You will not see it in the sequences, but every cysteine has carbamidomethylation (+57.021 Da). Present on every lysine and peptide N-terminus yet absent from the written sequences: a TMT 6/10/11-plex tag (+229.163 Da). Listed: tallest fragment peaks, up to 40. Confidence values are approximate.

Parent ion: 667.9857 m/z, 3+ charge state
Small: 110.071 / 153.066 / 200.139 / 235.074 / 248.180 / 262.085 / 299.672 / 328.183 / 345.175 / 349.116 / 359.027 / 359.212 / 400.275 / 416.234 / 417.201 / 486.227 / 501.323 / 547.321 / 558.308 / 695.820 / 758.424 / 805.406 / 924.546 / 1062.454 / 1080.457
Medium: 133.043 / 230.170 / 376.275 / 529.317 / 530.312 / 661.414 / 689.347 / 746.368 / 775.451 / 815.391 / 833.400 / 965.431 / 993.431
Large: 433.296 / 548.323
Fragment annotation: 133.043 = imm(C(cam)), 230.170 = intact tag, 235.074 = int SM(ox), 262.085 = int M(ox)N, 349.116 = int SM(ox)N, 359.212 = b1, 376.275 = y1, 416.234 = b2, 433.296 = y2, 501.323 = a3, 529.317 = b3, 530.312 = y3-18, 548.323 = y3, 689.347 = b4, 746.368 = b5, 758.424 = y5-17, 775.451 = y5, 805.406 = a6, 815.391 = b6-18, 833.400 = b6, 965.431 = a7, 993.431 = b7, 1062.454 = b8-18, 1080.457 = b8
Peptide: EGICGSCSM(ox)NLN(deam)GK
ID confidence: high
Mods: oxidation on M9 and deamidation on N12
Elemental formula: C74[13C]8H138N20[15N]2O29S3
Precursor error: -0.9 ppm
Intensity explained: 82%
Cleavages seen: 12 of 13
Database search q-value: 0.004
Stretches of unproven order: N10-L11

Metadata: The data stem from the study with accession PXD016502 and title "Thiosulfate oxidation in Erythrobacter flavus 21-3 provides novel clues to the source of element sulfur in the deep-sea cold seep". Origin (species): Qipengyuania flava. Conditions of this sample: strain: 21-3; genome: CP032228; material: cells; genotype: wild type; medium: 2216E marine broth in artificial seawater. Proteolytic enzyme: trypsin. Acquisition: HCD on Q Exactive Plus.